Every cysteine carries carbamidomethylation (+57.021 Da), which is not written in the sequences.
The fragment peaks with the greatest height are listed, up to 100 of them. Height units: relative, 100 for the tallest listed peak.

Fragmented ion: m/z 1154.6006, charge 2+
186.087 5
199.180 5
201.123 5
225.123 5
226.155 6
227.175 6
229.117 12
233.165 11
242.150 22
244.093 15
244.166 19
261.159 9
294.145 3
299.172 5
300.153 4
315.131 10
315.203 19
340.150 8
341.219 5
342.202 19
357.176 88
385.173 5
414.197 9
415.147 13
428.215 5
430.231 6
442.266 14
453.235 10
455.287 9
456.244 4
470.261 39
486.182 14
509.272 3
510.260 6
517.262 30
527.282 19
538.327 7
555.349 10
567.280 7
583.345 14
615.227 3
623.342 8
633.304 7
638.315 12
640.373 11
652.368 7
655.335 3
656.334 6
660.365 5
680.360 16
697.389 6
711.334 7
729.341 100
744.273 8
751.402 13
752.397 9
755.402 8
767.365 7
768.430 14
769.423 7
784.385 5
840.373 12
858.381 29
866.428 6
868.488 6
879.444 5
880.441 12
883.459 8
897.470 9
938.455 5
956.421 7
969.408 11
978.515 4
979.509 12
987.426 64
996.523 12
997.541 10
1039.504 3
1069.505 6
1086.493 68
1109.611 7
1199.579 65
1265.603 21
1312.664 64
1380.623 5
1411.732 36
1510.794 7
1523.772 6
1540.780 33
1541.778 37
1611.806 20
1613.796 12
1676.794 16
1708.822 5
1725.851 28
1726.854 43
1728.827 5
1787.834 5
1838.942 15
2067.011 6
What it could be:
1. LQDLLNAEVILVEEPDSDAPK (confident)
Modified residues: none; Theoretical neutral mass: 2307.1846 Da; Precursor error: +0.9 ppm; Matched intensity: 78%; Bonds covered: 17 of 20; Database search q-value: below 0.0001; Organism: Bdellovibrio bacteriovorus; Order not shown by the fragments: L1-Q2, P15-D16, P20-K21
Identified fragments:
mz,ion
729.341,y7
357.176,b3
1086.493,y10
1199.579,y11
987.426,y9
1312.664,y12
1726.854,y16 13C
470.261,b4
1541.778,y14 13C
1411.732,y13
1540.780,y14
517.262,y5
858.381,y8
1725.851,y16
242.150,b2
1611.806,y15
244.166,y2
342.202,internal DLL
315.203,y3
680.360,b6-NH3
1838.942,y17
244.093,internal QD
486.182,internal PDSDA
768.430,b7
442.266,a4
583.345,b5
751.402,b7-NH3
415.147,internal PDSD
979.509,b9-NH3
880.441,b8-NH3
229.117,internal DL
840.373,y8-H2O
969.408,y9-H2O
315.131,internal NAE
555.349,a5
453.235,b4-NH3
414.197,internal NAEV
455.287,internal EVIL
897.470,b8
340.150,b3-NH3
711.334,y7-H2O
1109.611,b10
697.389,b6
430.231,y4
226.155,y2-H2O
227.175,internal LL
1708.822,y16-NH3
201.123,internal DL-CO
299.172,internal LNA
341.219,internal LLN
428.215,internal LNAE
225.123,b2-NH3
186.087,internal NA
199.180,internal LL-CO
456.244,internal DLLN
978.515,b9-H2O
300.153,internal AEV

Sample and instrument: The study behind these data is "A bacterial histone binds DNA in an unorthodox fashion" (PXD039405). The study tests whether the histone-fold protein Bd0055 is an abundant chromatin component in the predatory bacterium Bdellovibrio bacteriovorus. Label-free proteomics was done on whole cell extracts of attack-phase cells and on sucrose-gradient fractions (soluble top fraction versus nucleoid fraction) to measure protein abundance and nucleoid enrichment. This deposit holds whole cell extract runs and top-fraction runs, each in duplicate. Protein cleavage by trypsin. Which fragmentation method? HCD.